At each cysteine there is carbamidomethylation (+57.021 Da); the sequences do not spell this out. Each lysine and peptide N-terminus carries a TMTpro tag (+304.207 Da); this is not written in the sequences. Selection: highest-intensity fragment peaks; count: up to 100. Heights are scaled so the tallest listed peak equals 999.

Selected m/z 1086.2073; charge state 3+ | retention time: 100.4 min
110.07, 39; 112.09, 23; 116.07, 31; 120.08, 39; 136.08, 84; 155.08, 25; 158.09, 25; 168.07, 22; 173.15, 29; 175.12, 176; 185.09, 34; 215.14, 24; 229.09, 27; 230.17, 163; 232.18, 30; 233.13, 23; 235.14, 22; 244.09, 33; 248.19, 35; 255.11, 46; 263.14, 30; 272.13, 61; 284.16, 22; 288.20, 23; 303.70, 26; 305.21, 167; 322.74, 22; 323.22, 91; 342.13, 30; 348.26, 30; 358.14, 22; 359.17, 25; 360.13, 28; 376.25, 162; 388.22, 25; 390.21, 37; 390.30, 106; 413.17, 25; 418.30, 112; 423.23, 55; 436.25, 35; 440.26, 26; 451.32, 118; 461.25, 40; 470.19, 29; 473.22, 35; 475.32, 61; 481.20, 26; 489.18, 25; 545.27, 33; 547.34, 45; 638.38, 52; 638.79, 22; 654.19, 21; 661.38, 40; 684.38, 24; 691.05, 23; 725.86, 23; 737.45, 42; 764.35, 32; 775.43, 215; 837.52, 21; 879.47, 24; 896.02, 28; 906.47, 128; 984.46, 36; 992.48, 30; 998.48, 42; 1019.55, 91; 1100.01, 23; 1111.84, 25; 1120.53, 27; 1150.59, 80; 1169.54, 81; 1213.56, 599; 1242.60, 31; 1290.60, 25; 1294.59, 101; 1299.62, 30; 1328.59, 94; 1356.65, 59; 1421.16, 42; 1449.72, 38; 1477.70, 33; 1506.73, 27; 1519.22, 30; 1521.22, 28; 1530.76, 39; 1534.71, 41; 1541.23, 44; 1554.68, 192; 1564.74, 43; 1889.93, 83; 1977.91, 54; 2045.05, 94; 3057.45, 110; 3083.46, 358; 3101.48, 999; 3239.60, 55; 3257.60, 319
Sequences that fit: {"LENNMLMLPSVRPEDAGTYVCTATNR": "99%"}
Formula: C131[13C]7H227N37[15N]2O45S3
Theoretical neutral mass: 3255.6011 Da
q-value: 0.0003
Measured neutral mass: 3255.600 Da
Assignments: 175.12 y1 | 390.21 y3 | 461.25 y4 | 984.46 y8 | 1213.56 y11 | 1328.59 y12 | 1554.68 y14 | 418.30 b1 | 547.34 b2 | 661.38 b3 | 775.43 b4 | 906.47 b5 | 1019.55 b6 | 1150.59 b7 | 158.09 y1-NH3 | 272.13 y2-NH3 | 545.27 y5-NH3 | 390.30 a1 | 244.09 DAG internal | 284.16 PSV internal | 342.13 PED internal | 358.14 ENN internal | 359.17 NML internal | 360.13 NNM internal | 413.17 PEDA internal | 440.26 PSVR internal | 470.19 PEDAG internal | 473.22 NNML internal | 489.18 ENNM internal | 112.09 imm R-NH3 | 136.08 imm Y | 305.21 tag ion

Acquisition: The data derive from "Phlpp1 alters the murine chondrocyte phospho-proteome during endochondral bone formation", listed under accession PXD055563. The sample was prepared from Mus musculus. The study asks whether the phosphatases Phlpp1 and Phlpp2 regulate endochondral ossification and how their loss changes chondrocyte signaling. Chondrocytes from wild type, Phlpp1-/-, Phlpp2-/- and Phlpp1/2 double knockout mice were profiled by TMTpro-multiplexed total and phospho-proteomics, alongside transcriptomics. Conditions of this sample: material: chondrocytes; extract: total protein (unenriched); fraction: 08. Digestion: trypsin. Mass spectrometer: Orbitrap Fusion Lumos.